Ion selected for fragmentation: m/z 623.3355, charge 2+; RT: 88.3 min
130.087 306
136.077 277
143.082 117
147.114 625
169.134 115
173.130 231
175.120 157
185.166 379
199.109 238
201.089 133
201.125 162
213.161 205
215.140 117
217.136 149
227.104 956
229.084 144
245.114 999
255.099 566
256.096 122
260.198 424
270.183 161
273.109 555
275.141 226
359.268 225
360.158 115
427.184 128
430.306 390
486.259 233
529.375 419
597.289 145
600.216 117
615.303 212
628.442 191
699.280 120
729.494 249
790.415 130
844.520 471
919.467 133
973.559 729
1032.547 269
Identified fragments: 130.087 [y(1)-NH3]; 147.114 [y(1)]; 173.130 [int TV-CO]; 185.166 [int VL-CO]; 201.125 [int TV]; 213.161 [int VL]; 245.114 [a(2)]; 255.099 [b(2)-H2O]; 260.198 [y(2)]; 270.183 [int VVA]; 273.109 [b(2)]; 359.268 [y(3)]; 430.306 [y(4)]; 529.375 [y(5)]; 600.216 [b(5)-H2O]; 628.442 [y(6)]; 729.494 [y(7)]; 844.520 [y(8)]; 973.559 [y(9)]
Rank 1: [Acetyl]-TEEDTVVAVLK (85%)
Mods: acetylation on the N-terminus
Formula: C54H92N12O21
Monoisotopic mass: 1244.6500 Da
Precursor error: +5.2 ppm
Cleavages seen: 9 of 10
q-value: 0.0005
Order not shown by the fragments: T1-E2

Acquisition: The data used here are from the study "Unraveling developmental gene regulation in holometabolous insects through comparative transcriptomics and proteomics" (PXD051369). Species: Bombyx mori. Recorded for this sample: material: whole animal; time: egg, freshly laid (white); stage: egg. The proteins were cleaved with trypsin. The instrument in this experiment was Orbitrap Exploris 480; ions were fragmented by HCD.